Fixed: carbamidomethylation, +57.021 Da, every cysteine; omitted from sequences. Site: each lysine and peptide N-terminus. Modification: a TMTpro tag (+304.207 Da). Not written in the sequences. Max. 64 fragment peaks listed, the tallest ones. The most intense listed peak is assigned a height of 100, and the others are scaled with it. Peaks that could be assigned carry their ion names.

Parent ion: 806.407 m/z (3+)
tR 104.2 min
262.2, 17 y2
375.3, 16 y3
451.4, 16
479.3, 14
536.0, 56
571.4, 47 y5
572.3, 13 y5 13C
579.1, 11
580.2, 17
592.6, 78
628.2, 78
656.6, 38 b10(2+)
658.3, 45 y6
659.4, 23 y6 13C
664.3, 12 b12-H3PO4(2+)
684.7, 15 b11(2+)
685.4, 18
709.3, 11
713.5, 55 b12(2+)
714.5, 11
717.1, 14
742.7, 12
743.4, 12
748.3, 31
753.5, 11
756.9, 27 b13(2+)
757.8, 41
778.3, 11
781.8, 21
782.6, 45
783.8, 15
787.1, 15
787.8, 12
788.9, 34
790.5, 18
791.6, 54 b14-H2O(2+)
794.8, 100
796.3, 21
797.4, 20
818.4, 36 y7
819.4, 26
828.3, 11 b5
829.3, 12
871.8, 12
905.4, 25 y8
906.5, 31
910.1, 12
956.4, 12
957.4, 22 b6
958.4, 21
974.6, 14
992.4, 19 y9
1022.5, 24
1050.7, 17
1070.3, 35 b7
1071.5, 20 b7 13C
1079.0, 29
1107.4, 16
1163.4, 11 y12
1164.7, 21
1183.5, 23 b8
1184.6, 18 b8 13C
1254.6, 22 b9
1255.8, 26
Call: SGS(+79.97)IVELLAGGGSSCSPVLSR
How sure: 55%
Also possible: S(+79.97)GSIVELLAGGGSSCSPVLSR 40%
Source protein: Huntingtin (Htt, P42859); Taxon: Mus musculus; Measured neutral mass: 2416.199 Da

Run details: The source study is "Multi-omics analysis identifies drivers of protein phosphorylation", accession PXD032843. Sample from Mus musculus. The study asks which genetic factors drive protein phosphorylation across genetically diverse mice. Heart, kidney and liver from one male and one female mouse of each of 58 Collaborative Cross strains were profiled for proteins, phosphopeptides and transcripts. Phosphorylation QTL were mapped and mediation analysis identified kinases and other regulators. Each run is a TMT multiplex of many mice. Peptides were produced with trypsin as the protease. For these spectra the fragmentation method was CID. Low-resolution MS/MS; allow 0.5 m/z on fragment masses.